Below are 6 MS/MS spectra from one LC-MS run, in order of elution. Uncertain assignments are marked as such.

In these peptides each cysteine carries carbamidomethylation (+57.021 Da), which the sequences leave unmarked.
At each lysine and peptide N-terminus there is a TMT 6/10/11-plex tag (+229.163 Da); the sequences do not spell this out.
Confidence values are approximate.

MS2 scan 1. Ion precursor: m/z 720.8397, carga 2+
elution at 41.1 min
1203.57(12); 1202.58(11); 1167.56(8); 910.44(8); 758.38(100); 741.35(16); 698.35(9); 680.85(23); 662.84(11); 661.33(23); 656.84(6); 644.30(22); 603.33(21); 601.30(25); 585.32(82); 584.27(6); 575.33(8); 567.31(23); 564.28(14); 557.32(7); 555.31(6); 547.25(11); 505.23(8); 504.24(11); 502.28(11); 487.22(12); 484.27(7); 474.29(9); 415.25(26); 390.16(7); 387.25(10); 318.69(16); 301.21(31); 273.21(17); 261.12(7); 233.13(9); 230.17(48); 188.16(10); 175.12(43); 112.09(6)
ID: ANST(ph)PPPYER
Conf.: fairly confident, 95%
Calculated monoisotopic mass: 1439.6649 Da
Cleavages seen: 7 of 9
From protein: RNA-binding protein 14 (RBM14, Q96PK6)
Peptide ends: one end was not made by the enzyme
Residues whose order the peaks leave open: P7-E9
Assigned peaks: y1 = 175.12 | y4 = 564.28 | y5 = 661.33 | y6 = 758.38 | b1 = 301.21 | b2 = 415.25 | b3 = 502.28 | y4-NH3 = 547.25 | y5-NH3 = 644.30 | y6-NH3 = 741.35 | b3-H2O = 484.27 | b4-H3PO4 = 585.32 | a1 = 273.21 | a2 = 387.25 | a3 = 474.29 | internal PY-CO = 233.13 | internal PY = 261.12 | internal PYE = 390.16 | internal PPYE = 487.22 | internal PPPYE = 584.27 | imm. R-NH3 = 112.09 | intact tag = 230.17

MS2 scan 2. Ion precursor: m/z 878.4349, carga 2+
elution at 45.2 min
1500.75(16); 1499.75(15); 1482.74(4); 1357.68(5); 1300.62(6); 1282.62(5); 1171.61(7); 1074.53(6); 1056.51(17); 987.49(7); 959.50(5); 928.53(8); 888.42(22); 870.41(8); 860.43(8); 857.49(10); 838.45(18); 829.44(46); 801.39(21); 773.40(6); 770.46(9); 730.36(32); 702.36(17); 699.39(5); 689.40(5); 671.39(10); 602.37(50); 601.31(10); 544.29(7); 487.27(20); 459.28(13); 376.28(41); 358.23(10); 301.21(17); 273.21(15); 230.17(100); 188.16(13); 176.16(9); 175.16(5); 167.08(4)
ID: AGEGGEASVS(ph)PEK
Conf.: confident, 99%
Calculated monoisotopic mass: 1754.8494 Da
Cleavages seen: 11 of 12
From protein: Treacle protein (TCOF1, Q13428)
Peptide ends: one end was not made by the enzyme
Residues whose order the peaks leave open: P11-E12
Assigned peaks: y1 = 376.28 | y3 = 602.37 | b1 = 301.21 | b2 = 358.23 | b3 = 487.27 | b4 = 544.29 | b5 = 601.31 | b6 = 730.36 | b7 = 801.39 | b8 = 888.42 | b9 = 987.49 | y4-H3PO4 = 671.39 | y5-H3PO4 = 770.46 | y6-H3PO4 = 857.49 | y7-H3PO4 = 928.53 | y10-H3PO4 = 1171.61 | y12-H3PO4 = 1357.68 | b8-H2O = 870.41 | b10-H3PO4 = 1056.51 | b12-H3PO4 = 1282.62 | a1 = 273.21 | a3 = 459.28 | a6 = 702.36 | a7 = 773.40 | a8 = 860.43 | a9 = 959.50 | prec-H3PO4^2+ = 829.44 | intact tag = 230.17

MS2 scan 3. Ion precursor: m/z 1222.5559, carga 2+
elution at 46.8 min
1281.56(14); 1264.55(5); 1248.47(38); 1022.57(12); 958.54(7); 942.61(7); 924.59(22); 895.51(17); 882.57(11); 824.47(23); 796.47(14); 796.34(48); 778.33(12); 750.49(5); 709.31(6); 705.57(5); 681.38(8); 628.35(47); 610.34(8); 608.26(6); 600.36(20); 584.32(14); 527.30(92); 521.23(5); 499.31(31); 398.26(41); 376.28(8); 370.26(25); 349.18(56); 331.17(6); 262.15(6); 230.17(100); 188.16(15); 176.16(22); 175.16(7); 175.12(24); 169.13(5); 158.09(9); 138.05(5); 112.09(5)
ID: PAETPVATS(ph)PTATDSTSGDSSR
Conf.: leaning, 80%
Lower-ranked matches: PAETPVAT(ph)SPTATDSTSGDSSR, doubtful, 15%
Localization is not certain.
From protein: UV excision repair protein RAD23 homolog B (RAD23B, P54727)
Assigned peaks (best match): y1 = 175.12 | y2 = 262.15 | y3 = 349.18 | y5 = 521.23 | y6 = 608.26 | y7 = 709.31 | y8 = 796.34 | y13 = 1281.56 | b2 = 398.26 | b3 = 527.30 | b4 = 628.35 | b6 = 824.47 | b7 = 895.51 | y1-NH3 = 158.09 | y3-H2O = 331.17 | y8-H2O = 778.33 | b4-H2O = 610.34 | a2 = 370.26 | a3 = 499.31 | a4 = 600.36 | a6 = 796.47 | imm. R-NH3 = 112.09 | intact tag = 230.17

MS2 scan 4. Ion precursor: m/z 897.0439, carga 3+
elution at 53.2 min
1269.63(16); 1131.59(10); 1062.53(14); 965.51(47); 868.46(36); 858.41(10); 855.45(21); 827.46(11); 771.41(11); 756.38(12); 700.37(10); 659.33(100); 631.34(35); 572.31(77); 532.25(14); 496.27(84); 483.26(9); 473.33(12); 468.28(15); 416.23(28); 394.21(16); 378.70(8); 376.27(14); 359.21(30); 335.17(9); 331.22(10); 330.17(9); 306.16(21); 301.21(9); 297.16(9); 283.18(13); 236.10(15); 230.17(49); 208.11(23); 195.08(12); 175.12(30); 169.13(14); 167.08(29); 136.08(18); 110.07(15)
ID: EHYPVSS(ph)PSS(ph)PS(ph)PPAQPGGVSR
Conf.: tentative, 50%
Lower-ranked matches: EHYPVS(ph)S(ph)PSSPS(ph)PPAQPGGVSR, doubtful, 10%; EHYPVSS(ph)PS(ph)SPS(ph)PPAQPGGVSR, doubtful, 10%; EHYPVS(ph)SPSS(ph)PS(ph)PPAQPGGVSR, doubtful, 10%
Localization is not certain.
Assigned peaks (best match): y1 = 175.12 | y6 = 572.31 | y7 = 700.37 | y8 = 771.41 | y9 = 868.46 | y10 = 965.51 | y10^2+ = 483.26 | b1 = 359.21 | b2 = 496.27 | b3 = 659.33 | b3^2+ = 330.17 | b4 = 756.38 | b4^2+ = 378.70 | b5 = 855.45 | y12-H3PO4 = 1131.59 | a1 = 331.22 | a2 = 468.28 | a3 = 631.34 | a5 = 827.46 | internal PAQ = 297.16 | internal PPAQ = 394.21 | imm. H = 110.07 | imm. Y = 136.08 | intact tag = 230.17

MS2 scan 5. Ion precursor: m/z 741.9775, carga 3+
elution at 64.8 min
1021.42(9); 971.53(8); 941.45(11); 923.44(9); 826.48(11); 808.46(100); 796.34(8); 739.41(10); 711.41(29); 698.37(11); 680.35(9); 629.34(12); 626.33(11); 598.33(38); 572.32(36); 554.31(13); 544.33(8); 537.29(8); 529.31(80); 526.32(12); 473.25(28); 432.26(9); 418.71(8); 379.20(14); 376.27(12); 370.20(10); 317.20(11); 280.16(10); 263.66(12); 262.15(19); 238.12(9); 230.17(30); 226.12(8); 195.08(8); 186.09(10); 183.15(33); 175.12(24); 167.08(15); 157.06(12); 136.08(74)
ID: SSS(ph)VGS(ph)SSSYPIS(ph)PAVSR
Conf.: doubtful, 30%
Lower-ranked matches: SS(ph)SVGS(ph)SSSYPIS(ph)PAVSR, doubtful, 20%; SSS(ph)VGSS(ph)SSYPIS(ph)PAVSR, doubtful, 10%; SSS(ph)VGSSS(ph)SYPIS(ph)PAVSR, doubtful, 10%
Localization is not certain.
Assigned peaks (best match): y1 = 175.12 | y2 = 262.15 | y4 = 432.26 | y5 = 529.31 | b1 = 317.20 | y6-H3PO4 = 598.33 | y7-H3PO4 = 711.41 | y8-H3PO4 = 808.46 | y9-H3PO4 = 971.53 | b3-H3PO4 = 473.25 | b4-H3PO4 = 572.32 | b5-H3PO4 = 629.34 | b6-H3PO4 = 796.34 | imm. Y = 136.08 | intact tag = 230.17

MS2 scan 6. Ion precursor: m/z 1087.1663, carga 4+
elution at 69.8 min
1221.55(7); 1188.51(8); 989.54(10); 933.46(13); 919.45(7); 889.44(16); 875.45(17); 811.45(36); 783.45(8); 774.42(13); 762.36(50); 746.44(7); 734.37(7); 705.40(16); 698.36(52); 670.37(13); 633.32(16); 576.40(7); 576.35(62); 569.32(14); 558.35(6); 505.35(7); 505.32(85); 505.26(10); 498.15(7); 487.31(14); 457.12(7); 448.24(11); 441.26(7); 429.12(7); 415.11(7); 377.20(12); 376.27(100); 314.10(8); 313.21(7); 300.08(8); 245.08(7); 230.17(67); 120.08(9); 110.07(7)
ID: M(ox)AGQEIPEEGREVEEFS(ph)EDDDEDDS(ph)DDS(ph)EAEK
Conf.: leaning, 65%
Assigned peaks: y1 = 376.27 | y2 = 505.32 | y3 = 576.35 | y4 = 705.40 | b1 = 377.20 | b2 = 448.24 | b3 = 505.26 | b4 = 633.32 | b5 = 762.36 | b6 = 875.45 | y2-H2O = 487.31 | y3-H2O = 558.35 | y5-H3PO4 = 774.42 | y6-H3PO4 = 889.44 | b3-CH4SO = 441.26 | b4-CH4SO = 569.32 | b5-CH4SO = 698.36 | b6-CH4SO = 811.45 | a5 = 734.37 | internal ED = 245.08 | imm. F = 120.08 | intact tag = 230.17

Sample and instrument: Derived from Homo sapiens. The sample: strain: KKU-100; material: biliary tract cancer cells; extract: IMAC phosphopeptide enrichment. Cleaved with trypsin. Data acquired on Q Exactive.